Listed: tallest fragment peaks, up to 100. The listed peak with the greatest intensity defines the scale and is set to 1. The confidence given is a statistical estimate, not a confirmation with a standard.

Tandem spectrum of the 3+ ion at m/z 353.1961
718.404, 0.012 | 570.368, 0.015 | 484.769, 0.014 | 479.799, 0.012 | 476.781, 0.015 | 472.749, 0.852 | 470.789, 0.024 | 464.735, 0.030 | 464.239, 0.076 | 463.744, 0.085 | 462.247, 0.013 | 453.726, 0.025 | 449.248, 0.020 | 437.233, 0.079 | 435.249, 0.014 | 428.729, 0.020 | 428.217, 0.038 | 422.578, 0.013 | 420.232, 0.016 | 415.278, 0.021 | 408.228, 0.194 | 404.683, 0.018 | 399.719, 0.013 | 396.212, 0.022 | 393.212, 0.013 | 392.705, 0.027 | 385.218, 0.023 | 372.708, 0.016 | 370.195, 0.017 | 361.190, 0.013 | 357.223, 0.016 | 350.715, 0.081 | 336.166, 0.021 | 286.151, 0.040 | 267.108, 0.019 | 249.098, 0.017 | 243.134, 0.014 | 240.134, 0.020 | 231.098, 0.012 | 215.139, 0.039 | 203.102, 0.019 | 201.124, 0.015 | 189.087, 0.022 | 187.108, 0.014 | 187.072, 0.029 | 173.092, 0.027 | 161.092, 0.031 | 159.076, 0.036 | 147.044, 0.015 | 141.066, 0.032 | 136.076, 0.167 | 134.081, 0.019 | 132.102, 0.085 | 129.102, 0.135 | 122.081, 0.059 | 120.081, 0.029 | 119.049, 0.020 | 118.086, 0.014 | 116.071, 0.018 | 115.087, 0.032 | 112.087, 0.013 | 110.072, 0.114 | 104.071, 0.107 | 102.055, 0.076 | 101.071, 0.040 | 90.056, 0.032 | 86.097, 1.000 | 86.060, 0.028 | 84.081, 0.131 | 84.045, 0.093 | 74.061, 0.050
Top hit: IEDRNRIAA
Probability correct: 99%
Formula: C43H76N16O15 | Monoisotopic mass: 1056.5676 Da | Bonds covered: 6 of 8 | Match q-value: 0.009 | Source protein: Interferon-induced helicase C domain-containing protein 1 (IFIH1, Q9BYX4) | Organism: Homo sapiens | Neutral mass: 1056.566 Da | Order not fixed by the main ion series: R4-R6
Fragment ions: 90.056 [y1+], 161.092 [y2+], 350.715 [y6++], 408.228 [y7++], 472.749 [y8++], 243.134 [b2+], 392.705 [b6++], 449.248 [b7++], 484.769 [b8++], 399.719 [y7-NH3++], 463.744 [y8-H2O++], 464.239 [y8-NH3++], 215.139 [a2+], 84.045 [E-H2O immonium], 86.097 [L/I immonium], 102.055 [E immonium], 112.087 [R-NH3 immonium]

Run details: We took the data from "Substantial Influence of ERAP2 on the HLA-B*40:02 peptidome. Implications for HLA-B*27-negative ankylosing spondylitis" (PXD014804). Sample from Homo sapiens. Experimental condition: strain: HMy2.C1R transfected with HLA-B*40:02; material: B lymphoblastoid cells; extract: HLA class I-bound peptides (W6/32 immunoaffinity, acid elution). The peptides went into the measurement without being digested by a protease. Acquisition details: instrument Q Exactive, fragmentation HCD.